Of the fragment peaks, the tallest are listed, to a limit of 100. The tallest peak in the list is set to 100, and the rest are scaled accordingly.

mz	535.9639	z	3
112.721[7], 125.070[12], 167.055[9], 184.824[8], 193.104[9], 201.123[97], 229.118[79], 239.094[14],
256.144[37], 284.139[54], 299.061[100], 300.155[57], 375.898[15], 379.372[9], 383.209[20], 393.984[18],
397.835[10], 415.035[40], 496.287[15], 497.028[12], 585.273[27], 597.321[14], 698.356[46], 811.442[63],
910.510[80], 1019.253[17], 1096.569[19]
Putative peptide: DLAIPWVILGHSER (secure, 99%)
Chemical formula: C74H116N20O20
Monoisotopic mass: 1604.8675 Da
Error: +1.5 ppm
Explained intensity: 60%
Protein: Triosephosphate isomerase (GSPATT00035829001, A0C7D2)
Precursor neutral mass: 1604.870 Da
Residues the ladder does not order: D1-L2, P5-W6, G10-R14
Labelled peaks:
mz,ion
201.123,a2
229.118,b2
284.139,y5-H2O++
300.155,b3
383.209,PWV internal
585.273,y5
597.321,y10++
698.356,y6
811.442,y7
910.510,y8

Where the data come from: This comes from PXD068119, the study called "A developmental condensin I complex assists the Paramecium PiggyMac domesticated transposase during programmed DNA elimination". The sample comes from Paramecium tetraurelia. The sample was digested using trypsin. Instrument of acquisition: timsTOF Pro 2.